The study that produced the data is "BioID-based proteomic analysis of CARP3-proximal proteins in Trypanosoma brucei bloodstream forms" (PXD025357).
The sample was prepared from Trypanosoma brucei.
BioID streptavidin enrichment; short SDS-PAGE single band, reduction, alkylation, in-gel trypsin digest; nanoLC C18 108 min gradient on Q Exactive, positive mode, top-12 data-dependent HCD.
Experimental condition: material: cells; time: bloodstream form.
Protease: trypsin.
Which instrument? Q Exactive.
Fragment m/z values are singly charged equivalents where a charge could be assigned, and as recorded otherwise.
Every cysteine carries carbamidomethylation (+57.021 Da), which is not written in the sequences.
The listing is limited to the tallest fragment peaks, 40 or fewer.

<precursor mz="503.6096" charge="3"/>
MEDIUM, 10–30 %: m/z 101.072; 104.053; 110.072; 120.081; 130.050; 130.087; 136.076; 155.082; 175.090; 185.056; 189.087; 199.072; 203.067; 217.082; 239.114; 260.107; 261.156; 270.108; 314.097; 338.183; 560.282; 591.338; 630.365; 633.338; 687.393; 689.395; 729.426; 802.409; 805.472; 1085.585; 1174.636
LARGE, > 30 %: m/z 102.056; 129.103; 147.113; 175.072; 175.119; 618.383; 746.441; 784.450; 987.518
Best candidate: THVMQKPGLGWVR
Estimated probability: 99%
Next best: n/a
PTMs: none
Calculated mass: 1507.8082 Da
Precursor error: -0.8 ppm
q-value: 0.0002
Source protein: Glucose-6-phosphate 1-dehydrogenase (Tb10.70.5200, Q38BZ6)
Position in protein: 200-212
Taxon: Trypanosoma brucei
Precursor neutral mass: 1507.807 Da
Peaks accounted for: {"immonium Q": 101.072, "immonium M": 104.053, "immonium H": 110.072, "y1": 175.119, "b2": 239.114, "b3": 338.183, "y6": 687.393, "y7": 784.450}